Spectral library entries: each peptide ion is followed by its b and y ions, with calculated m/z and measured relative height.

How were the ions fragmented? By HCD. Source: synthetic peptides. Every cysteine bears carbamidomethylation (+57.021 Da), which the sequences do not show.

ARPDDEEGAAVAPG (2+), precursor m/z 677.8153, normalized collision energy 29
173.092,100 "y2"
228.146,1 "b2"
244.129,22 "y3"
343.198,1 "y4"
407.172,1 "b7++"
414.235,1 "y5"
435.683,5 "b8++"
440.225,2 "b4"
471.202,25 "b9++"
506.720,28 "b10++"
555.252,3 "b5"
556.254,8 "b11++"
591.773,3 "b12++"
640.299,1 "b13++"
684.295,1 "b6"
813.337,2 "b7"
870.359,3 "b8"
941.396,8 "b9"
1012.433,31 "b10"
1111.501,22 "b11"
1182.539,53 "b12"

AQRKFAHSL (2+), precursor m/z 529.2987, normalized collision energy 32
110.071,10 "immonium H"
132.102,3 "y1"
200.103,2 "b2"
219.134,8 "y2"
356.193,10 "y3"
420.235,100 "b7++"
463.751,40 "b8++"
484.299,4 "b4"
631.367,8 "b5"
702.393,21 "y6"
702.405,21 "b6"
839.464,13 "b7"

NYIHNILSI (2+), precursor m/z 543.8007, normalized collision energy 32
110.071,11 "immonium H"
132.102,50 "y1"
219.134,100 "y2"
278.114,14 "b2"
321.653,7 "b5++"
332.218,6 "y3"
378.195,4 "b6++"
391.198,7 "b3"
528.257,23 "b4"
642.299,73 "b5"
755.383,90 "b6"
809.488,2 "y7"
868.468,21 "b7"
955.500,4 "b8"

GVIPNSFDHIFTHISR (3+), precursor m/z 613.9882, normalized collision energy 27
157.097,6 "b2"
175.119,1 "y1"
256.651,1 "y4++"
262.151,1 "y2"
270.181,7 "b3"
307.174,1 "y5++"
375.235,1 "y3"
380.709,1 "y6++"
437.251,1 "y7++"
505.780,3 "y8++"
512.294,2 "y4"
563.294,1 "y9++"
613.342,3 "y5"
636.828,1 "y10++"
680.344,6 "y11++"
737.365,9 "y12++"
760.410,7 "y6"
785.892,100 "y13++"
833.423,1 "b15++"
842.434,8 "y14++"
873.494,2 "y7"
1010.553,3 "y8"
1125.580,1 "y9"
1272.648,1 "y10"
1359.680,1 "y11"

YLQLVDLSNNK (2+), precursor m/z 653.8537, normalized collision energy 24
147.113,3 "y1"
261.156,6 "y2"
277.155,59 "b2"
375.199,13 "y3"
395.209,4 "y7++"
405.213,89 "b3"
451.751,1 "y8++"
462.231,35 "y4"
515.780,57 "y9++"
518.297,35 "b4"
572.322,12 "y10++"
575.315,24 "y5"
617.366,23 "b5"
690.342,97 "y6"
732.393,6 "b6"
789.410,99 "y7"
845.477,6 "b7"
902.494,100 "y8"
932.509,2 "b8"
1030.553,78 "y9"
1046.552,1 "b9"
1143.637,5 "y10"
1160.595,1 "b10"

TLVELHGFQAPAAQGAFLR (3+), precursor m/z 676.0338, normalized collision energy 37
175.119,39 "y1"
215.139,57 "b2"
288.203,8 "y2"
314.207,6 "b3"
435.271,10 "y3"
443.250,10 "b4"
465.761,15 "y9++"
506.309,12 "y4"
563.330,69 "y5"
691.389,44 "y6"
693.393,18 "b6"
750.414,16 "b7"
762.426,67 "y7"
833.463,53 "y8"
897.483,15 "b8"
930.516,100 "y9"
1001.553,13 "y10"
1025.542,23 "b9"
1096.579,24 "b10"
1129.611,7 "y11"
1333.701,13 "y13"

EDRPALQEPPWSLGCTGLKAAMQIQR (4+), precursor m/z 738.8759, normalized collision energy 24
175.119,2 "y1"
303.178,1 "y2"
341.680,1 "b6++"
401.178,2 "b3"
405.709,5 "b7++"
416.262,1 "y3"
470.230,10 "b8++"
518.757,6 "b9++"
558.321,1 "y10++"
567.283,2 "b10++"
569.268,2 "b5"
607.315,1 "y16+++"
608.845,1 "y11++"
639.666,6 "y17+++"
660.323,3 "b11++"
672.017,100 "y18+++"
675.361,2 "y5"
682.352,9 "b6"
688.860,2 "y12++"
703.839,2 "b12++"
715.031,1 "y19+++"
717.371,12 "y13++"
736.369,1 "b20+++"
746.398,2 "y6"
760.381,1 "b13++"
773.913,6 "y14++"
795.412,1 "y21+++"
810.410,10 "b7"
817.429,15 "y15++"
817.435,15 "y7"
846.414,1 "b23+++"
851.442,1 "y23+++"
910.469,6 "y16++"
939.453,41 "b8"
945.530,1 "y8"
958.995,18 "y17++"
1007.522,15 "y18++"
1036.506,1 "b9"
1072.043,1 "y19++"

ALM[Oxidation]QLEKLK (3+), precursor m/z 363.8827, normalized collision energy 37
147.113,100 "y1"
185.128,24 "b2"
260.197,76 "y2"
332.164,10 "b3"
388.292,49 "y3"
453.260,6 "y7++"
517.334,49 "y4"
630.419,48 "y5"
758.477,13 "y6"

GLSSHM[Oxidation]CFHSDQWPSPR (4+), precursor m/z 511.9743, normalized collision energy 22
171.113,6 "b2"
175.119,1 "y1"
228.632,25 "y4++"
272.172,5 "y2"
321.672,2 "y5++"
359.204,9 "y3"
456.257,84 "y4"
521.887,7 "y12+++"
530.547,11 "b13+++"
625.595,19 "y15+++"
638.248,4 "b11++"
702.277,100 "b12++"
795.317,16 "b13++"

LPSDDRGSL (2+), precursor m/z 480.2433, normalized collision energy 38
132.102,3 "y1"
211.144,3 "b2"
219.134,1 "y2"
276.155,1 "y3"
298.176,1 "b3"
375.175,1 "y7++"
414.696,2 "b8++"
423.701,29 "y8++"
432.257,11 "y4"
547.283,38 "y5"
662.310,22 "y6"
749.342,100 "y7"
828.385,3 "b8"
846.395,31 "y8"

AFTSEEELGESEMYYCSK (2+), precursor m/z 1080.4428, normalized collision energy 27
147.113,3 "y1"
219.113,7 "b2"
234.145,6 "y2"
320.160,6 "b3"
394.175,25 "y3"
536.235,5 "b5"
557.239,45 "y4"
665.278,5 "b6"
720.302,26 "y5"
794.320,17 "b7"
851.343,20 "y6"
907.404,10 "b8"
964.426,4 "b9"
980.385,6 "y7"
1067.417,36 "y8"
1093.468,4 "b10"
1196.460,25 "y9"
1253.481,100 "y10"
1366.565,44 "y11"
1495.608,29 "y12"
1624.651,23 "y13"